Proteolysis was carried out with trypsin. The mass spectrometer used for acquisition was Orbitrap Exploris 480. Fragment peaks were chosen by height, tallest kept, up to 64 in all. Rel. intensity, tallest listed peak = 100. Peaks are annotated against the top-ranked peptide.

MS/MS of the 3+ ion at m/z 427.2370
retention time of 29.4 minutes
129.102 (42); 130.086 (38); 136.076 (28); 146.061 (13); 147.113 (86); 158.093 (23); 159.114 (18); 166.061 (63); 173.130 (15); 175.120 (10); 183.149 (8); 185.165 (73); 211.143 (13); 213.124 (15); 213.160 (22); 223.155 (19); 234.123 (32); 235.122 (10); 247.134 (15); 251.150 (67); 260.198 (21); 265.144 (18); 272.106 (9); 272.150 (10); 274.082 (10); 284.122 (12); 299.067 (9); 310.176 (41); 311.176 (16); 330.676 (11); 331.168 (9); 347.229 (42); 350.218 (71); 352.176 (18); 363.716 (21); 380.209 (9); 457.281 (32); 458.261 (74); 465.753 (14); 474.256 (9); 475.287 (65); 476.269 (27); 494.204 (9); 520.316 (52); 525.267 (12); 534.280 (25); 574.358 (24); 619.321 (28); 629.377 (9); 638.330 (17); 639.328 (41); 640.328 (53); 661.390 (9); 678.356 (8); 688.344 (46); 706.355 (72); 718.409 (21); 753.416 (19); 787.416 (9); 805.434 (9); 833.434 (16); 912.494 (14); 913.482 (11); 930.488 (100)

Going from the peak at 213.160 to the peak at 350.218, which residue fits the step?
The residue matching the gap of 137.058 is histidine (H), residue mass 137.059.

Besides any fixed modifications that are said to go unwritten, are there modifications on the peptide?
No modifications to list.

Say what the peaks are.
129.102 y1-H2O, 130.086 y1-NH3, 147.113 y1, 185.165 a2, 213.160 b2, 223.155 int. IH-CO, 251.150 int. IH, 260.198 y2, 347.229 y3, 350.218 b3, 457.281 y4-H2O, 458.261 y4-NH3, 465.753 y9²⁺, 475.287 y4, 525.267 y10-H2O²⁺, 534.280 y10²⁺, 574.358 y5, 619.321 b6, 661.390 y6, 678.356 a7, 688.344 b7-H2O, 706.355 b7, 718.409 y7, 787.416 b8-H2O, 805.434 b8, 833.434 y8, 912.494 y9-H2O, 930.488 y9

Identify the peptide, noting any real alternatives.
VIHPDGSVQSLK, 99%

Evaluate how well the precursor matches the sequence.
The calculated value is m/z 427.2383, and the resulting error is -3.1 ppm.